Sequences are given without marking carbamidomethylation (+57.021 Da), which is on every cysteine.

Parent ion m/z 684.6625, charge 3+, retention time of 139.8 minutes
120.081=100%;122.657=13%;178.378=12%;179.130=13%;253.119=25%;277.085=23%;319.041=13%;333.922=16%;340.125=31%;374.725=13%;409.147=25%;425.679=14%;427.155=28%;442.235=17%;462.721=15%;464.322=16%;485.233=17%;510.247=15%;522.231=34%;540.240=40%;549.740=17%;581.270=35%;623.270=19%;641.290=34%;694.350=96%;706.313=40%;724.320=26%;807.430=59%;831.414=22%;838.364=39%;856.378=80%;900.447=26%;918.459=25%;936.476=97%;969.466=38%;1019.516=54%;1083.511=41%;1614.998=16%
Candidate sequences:
- DSHSLTTNIM[+15.9949]EILRGDFS	99%
Modifications: oxidation on M10
Theoretical neutral mass: 2050.9630 Da
Mass error: +1.3 ppm
Cleavages seen: 11 of 17
Organism: Homo sapiens
Precursor neutral mass: 2050.966 Da
Cleavage: one end was not made by the enzyme
Residues whose order the peaks leave open: D1-H3, T7-N8, R14-D16, F17-S18
Peak assignments:
  253.119 y2
  581.270 y5
  694.350 y6
  807.430 y7
  936.476 y8
  1083.511 y9
  340.125 b3
  427.155 b4
  540.240 b5
  641.290 b6
  856.378 b8
  969.466 b9
  485.233 b9++
  623.270 b11++
  900.447 b16++
  918.459 y8-H2O
  1019.516 y9-CH4SO
  409.147 b4-H2O
  522.231 b5-H2O
  724.320 b7-H2O
  838.364 b8-H2O
  549.740 b10-H2O++
  277.085 int. M[+15.9949]E
  120.081 Imm-F

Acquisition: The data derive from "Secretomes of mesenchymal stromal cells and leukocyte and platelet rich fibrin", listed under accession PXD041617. Sample species: Homo sapiens. Conditioned media (48 h supplement-free culture or L-PRF), 3 kDa ultrafiltration, BCA assay, 10 µg protein trypsin digested; 0.5 µg peptides on Ultimate 3000 nano-LC with Orbitrap Exploris 480, label-free quantitation. Digestion protease: trypsin. Fragmentation used: HCD.